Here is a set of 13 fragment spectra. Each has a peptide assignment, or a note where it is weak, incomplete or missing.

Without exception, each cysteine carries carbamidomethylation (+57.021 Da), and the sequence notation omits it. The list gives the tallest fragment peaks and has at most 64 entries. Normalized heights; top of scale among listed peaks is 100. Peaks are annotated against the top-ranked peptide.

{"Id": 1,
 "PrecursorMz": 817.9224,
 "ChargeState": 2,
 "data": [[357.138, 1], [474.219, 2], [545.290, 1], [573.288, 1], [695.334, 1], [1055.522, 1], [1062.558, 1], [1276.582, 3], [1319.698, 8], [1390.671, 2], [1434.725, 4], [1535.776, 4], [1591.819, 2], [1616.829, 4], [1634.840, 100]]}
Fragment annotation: 1062.558 y9, 1319.698 y12, 1434.725 y13, 1535.776 y14, 474.219 b5, 573.288 b6, 1276.582 b12, 695.334 b13^2, 545.290 a6, 1634.840 parent
Interpretation: VTDTGVGMTREELVK
Confidence: 0.99
Modified residues: none
Theoretical neutral mass: 1633.8345 Da
Bond coverage: 7 of 14
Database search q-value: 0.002
Residues the ladder does not order: T4-G5, G7-E12, V14-K15

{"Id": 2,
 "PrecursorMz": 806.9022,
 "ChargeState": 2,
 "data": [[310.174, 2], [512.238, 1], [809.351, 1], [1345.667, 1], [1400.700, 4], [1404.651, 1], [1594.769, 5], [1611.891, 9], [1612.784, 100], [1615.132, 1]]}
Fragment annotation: 310.174 y2, 512.238 y4, 1400.700 y12, 1612.784 parent
Interpretation: PDGQFKDISLSDYK
Confidence: 0.60
Also possible: something unlisted (prob. 0.40)

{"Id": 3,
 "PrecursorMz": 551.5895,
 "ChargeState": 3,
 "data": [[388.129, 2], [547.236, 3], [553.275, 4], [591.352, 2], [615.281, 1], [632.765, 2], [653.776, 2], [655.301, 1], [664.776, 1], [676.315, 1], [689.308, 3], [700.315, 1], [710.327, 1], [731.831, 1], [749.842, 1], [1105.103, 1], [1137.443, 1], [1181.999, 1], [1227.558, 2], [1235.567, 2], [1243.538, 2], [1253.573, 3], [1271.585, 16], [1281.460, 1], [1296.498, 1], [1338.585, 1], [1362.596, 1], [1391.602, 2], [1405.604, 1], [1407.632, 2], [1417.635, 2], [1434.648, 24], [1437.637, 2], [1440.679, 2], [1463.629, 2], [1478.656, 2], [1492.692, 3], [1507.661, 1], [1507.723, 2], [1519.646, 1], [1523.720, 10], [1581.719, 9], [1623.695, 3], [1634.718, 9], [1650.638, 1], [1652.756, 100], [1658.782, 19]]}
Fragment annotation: 591.352 y5, 1271.585 y11, 1434.648 y12, 1581.719 y13, 1405.604 b12, 1253.573 y11-H2O, 1652.756 parent
Interpretation: AFYPEEISSMVLTK plus a calcium ion in place of two protons (+37.947 Da), site not determined
Confidence: 0.40
Also possible: something unlisted (prob. 0.60)

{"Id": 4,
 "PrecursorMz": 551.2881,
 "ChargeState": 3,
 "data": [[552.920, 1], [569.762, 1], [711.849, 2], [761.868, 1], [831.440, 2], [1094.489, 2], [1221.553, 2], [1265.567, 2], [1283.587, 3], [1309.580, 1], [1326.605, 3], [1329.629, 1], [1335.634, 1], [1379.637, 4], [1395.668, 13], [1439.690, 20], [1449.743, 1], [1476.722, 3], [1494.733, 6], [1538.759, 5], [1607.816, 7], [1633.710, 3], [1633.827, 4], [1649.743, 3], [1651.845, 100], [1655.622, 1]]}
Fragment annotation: 1326.605 y11, 1439.690 y12, 1538.759 y13, 569.762 y9-NH3^2, 1309.580 y11-NH3, 711.849 y12-NH3^2, 1651.845 parent
Interpretation: LVINGNPITIFQER with a calcium ion in place of two protons (+37.947 Da) (unlocalised)
Confidence: 0.40
Also possible: something unlisted (prob. 0.60)

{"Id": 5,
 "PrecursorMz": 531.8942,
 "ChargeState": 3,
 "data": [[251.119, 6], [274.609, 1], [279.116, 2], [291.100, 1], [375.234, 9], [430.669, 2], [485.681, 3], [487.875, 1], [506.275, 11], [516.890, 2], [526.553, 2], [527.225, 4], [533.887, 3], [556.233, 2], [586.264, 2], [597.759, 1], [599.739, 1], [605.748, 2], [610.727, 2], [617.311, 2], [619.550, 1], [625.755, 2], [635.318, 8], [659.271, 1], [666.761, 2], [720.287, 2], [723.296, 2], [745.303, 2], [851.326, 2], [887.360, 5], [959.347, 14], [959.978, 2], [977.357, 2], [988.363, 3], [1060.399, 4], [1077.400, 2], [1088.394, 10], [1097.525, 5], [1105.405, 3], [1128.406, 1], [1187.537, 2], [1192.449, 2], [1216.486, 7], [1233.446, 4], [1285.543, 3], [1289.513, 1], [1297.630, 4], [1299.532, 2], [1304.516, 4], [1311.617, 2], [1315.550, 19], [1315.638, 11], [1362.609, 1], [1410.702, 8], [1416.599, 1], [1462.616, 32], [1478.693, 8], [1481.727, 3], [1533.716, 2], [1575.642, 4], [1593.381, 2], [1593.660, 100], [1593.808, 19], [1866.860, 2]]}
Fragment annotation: 375.234 y3, 506.275 y4, 635.318 y5, 988.363 y8, 1216.486 y10, 1315.550 y11, 1462.616 y12, 279.116 b2, 959.347 b8, 1088.394 b9, 617.311 y5-H2O, 485.681 y8-H2O^2, 599.739 y10-H2O^2, 723.296 y12-NH3^2, 251.119 a2, 1060.399 a9, 1593.660 parent
Interpretation: MFVLDEADEMLSR with a potassium ion in place of a proton (+37.956 Da) (unlocalised)
Confidence: 0.90

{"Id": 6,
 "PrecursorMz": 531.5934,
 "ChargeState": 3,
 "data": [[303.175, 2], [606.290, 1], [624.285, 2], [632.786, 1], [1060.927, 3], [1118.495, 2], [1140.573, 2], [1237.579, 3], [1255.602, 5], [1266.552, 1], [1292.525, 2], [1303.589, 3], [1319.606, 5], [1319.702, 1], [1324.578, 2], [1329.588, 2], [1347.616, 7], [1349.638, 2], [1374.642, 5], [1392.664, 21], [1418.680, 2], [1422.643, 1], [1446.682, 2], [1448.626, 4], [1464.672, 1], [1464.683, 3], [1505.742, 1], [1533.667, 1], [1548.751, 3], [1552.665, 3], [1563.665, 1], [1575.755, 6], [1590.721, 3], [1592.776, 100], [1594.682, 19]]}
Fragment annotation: 1255.602 y11, 1392.664 y12, 1505.742 y13, 1118.495 b10, 1347.616 b12, 1446.682 b13, 1237.579 y11-H2O, 1374.642 y12-H2O, 1329.588 b12-H2O, 1319.606 a12, 1418.680 a13, 1592.776 parent
Interpretation: SLHDALCVLAQTVK, carrying a calcium ion in place of two protons (+37.947 Da) at an undetermined site
Confidence: 0.40
Also possible: something unlisted (prob. 0.60)

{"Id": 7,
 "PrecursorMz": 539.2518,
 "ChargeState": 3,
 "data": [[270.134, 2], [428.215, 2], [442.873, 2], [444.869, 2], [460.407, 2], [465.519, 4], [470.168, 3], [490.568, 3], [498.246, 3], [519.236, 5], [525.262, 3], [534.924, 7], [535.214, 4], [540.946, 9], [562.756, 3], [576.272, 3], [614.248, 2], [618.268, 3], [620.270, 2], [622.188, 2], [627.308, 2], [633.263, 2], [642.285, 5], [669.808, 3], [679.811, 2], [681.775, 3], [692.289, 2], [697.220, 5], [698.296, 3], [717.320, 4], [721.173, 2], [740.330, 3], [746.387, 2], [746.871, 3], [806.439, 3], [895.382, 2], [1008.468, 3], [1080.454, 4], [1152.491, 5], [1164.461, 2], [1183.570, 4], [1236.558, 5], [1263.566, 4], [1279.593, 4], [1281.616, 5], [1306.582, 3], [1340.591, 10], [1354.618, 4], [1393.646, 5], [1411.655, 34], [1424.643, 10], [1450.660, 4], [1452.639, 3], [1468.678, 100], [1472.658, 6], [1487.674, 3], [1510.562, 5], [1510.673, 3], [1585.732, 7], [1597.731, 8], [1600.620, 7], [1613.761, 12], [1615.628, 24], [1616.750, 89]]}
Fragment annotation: 806.439 y7, 1183.570 y10, 1354.618 y12, 1411.655 y13, 1468.678 y14, 697.220 b7, 1152.491 b11, 1279.593 y11-H2O, 1393.646 y13-H2O, 1450.660 y14-H2O, 1452.639 b14-NH3
Interpretation: FGGGNPELLTQMVSK with a calcium ion in place of two protons (+37.947 Da) (unlocalised)
Confidence: 0.90

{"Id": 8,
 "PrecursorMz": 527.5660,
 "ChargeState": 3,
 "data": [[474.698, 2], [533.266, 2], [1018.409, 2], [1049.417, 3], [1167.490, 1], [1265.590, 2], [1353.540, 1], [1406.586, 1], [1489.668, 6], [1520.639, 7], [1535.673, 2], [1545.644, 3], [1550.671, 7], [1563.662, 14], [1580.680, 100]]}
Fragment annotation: 474.698 y7^2, 1353.540 y10, 1406.586 b11
Interpretation: ARFEELCSDLFR and a potassium ion in place of a proton (+37.956 Da), position not fixed by the fragments
Confidence: 0.40
Also possible: something unlisted (prob. 0.60)

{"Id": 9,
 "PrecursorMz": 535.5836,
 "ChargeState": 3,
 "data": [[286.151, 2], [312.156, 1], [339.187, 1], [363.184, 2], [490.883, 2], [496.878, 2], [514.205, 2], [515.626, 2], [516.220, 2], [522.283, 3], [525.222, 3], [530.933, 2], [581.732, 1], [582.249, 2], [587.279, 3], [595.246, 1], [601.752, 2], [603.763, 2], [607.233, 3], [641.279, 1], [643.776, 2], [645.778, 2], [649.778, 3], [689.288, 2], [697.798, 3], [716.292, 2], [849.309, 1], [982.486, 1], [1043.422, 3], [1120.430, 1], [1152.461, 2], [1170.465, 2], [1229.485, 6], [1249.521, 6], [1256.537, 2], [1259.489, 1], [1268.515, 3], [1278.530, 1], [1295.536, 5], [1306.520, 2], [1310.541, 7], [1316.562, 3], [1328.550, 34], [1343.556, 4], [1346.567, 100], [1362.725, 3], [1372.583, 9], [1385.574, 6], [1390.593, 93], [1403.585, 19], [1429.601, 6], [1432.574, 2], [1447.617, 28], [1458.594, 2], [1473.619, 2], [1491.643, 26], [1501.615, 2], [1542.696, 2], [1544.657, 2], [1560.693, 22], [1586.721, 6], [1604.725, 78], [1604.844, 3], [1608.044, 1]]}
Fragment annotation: no assignments
Interpretation: unknown

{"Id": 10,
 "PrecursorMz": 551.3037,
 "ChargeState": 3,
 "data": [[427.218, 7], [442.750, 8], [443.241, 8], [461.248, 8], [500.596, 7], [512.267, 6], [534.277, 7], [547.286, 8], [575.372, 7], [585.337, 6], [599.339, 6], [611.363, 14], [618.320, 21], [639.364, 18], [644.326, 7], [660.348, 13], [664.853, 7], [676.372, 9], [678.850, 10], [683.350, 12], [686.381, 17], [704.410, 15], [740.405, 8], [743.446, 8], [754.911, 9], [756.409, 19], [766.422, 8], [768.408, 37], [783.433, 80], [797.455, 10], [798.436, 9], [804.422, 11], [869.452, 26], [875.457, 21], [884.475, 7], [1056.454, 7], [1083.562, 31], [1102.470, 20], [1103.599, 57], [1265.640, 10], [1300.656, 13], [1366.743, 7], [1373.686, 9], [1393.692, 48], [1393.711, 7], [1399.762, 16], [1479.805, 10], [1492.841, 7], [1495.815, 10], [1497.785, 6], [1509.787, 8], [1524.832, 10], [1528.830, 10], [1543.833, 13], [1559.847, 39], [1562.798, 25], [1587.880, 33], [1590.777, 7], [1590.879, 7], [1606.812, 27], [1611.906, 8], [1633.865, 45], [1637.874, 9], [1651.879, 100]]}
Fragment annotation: no assignments
Interpretation: not identified

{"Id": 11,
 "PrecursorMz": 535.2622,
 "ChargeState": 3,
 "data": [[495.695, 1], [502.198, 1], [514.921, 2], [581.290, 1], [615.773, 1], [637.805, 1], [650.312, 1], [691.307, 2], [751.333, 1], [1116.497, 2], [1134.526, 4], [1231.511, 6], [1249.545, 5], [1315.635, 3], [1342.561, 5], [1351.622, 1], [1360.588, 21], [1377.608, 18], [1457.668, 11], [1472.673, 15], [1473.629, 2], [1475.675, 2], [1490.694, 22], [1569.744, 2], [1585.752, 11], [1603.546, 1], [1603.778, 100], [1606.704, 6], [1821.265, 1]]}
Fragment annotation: 1134.526 y9, 1249.545 y10, 1377.608 y11, 1490.694 y12, 615.773 b10^2, 1457.668 b12, 1116.497 y9-H2O, 1360.588 y11-NH3, 1472.673 y12-H2O, 1603.778 parent
Interpretation: LLQDFFNGKELNK, carrying a calcium ion in place of two protons (+37.947 Da) at an undetermined site
Confidence: 0.90

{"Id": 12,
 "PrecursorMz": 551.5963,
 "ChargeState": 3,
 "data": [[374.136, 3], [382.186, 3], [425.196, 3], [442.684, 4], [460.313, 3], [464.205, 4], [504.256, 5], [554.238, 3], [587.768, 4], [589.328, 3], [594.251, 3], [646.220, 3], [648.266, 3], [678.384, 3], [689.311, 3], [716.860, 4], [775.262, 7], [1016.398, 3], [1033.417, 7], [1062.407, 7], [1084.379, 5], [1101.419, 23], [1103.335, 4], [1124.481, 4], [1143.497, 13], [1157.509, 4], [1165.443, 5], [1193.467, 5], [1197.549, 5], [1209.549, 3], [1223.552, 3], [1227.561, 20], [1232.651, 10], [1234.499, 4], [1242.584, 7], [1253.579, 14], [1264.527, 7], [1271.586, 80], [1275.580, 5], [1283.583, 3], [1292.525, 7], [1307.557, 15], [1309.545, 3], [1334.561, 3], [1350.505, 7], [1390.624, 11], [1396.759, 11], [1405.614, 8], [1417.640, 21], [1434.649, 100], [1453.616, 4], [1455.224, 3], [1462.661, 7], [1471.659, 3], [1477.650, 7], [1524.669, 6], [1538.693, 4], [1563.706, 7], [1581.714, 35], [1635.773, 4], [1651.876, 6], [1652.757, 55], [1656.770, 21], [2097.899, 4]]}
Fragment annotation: 460.313 y4, 678.384 y6, 587.768 y10^2, 1271.586 y11, 1434.649 y12, 1581.714 y13, 646.220 b5, 775.262 b6, 1062.407 b9, 1193.467 b10, 1292.525 b11, 1405.614 b12, 1157.509 y10-NH3, 1253.579 y11-H2O, 1417.640 y12-NH3, 1563.706 y13-H2O, 1264.527 a11, 1652.757 parent
Interpretation: AFYPEEISSMVLTK with a potassium ion in place of a proton (+37.956 Da); the site is not settled
Confidence: 0.90

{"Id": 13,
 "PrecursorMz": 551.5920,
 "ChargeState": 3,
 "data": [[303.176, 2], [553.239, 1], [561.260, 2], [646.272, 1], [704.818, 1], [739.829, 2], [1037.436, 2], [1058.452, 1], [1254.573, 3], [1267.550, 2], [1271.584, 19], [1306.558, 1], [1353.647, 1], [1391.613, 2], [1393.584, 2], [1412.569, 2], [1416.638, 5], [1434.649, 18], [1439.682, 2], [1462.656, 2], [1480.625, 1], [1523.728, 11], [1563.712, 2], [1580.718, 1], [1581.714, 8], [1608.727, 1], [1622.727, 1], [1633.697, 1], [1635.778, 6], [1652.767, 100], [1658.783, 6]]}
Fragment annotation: 1271.584 y11, 1434.649 y12, 1581.714 y13, 1254.573 y11-NH3, 1416.638 y12-H2O, 1563.712 y13-H2O, 1652.767 parent
Interpretation: AFYPEEISSMVLTK + a potassium ion in place of a proton (+37.956 Da) (site open)
Confidence: 0.30
Also possible: AFKYCSNLNDHQR (prob. 0.10); something unlisted (prob. 0.60)
The evidence is split between these peptides.

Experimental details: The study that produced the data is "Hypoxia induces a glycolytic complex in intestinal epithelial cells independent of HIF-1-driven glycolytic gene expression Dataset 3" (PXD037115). The sample material stems from Homo sapiens. The peptides result from digestion with trypsin. Recorded on Q Exactive. These are deconvoluted peaks, so an ion of higher charge, the precursor included, can appear at its 1+ m/z.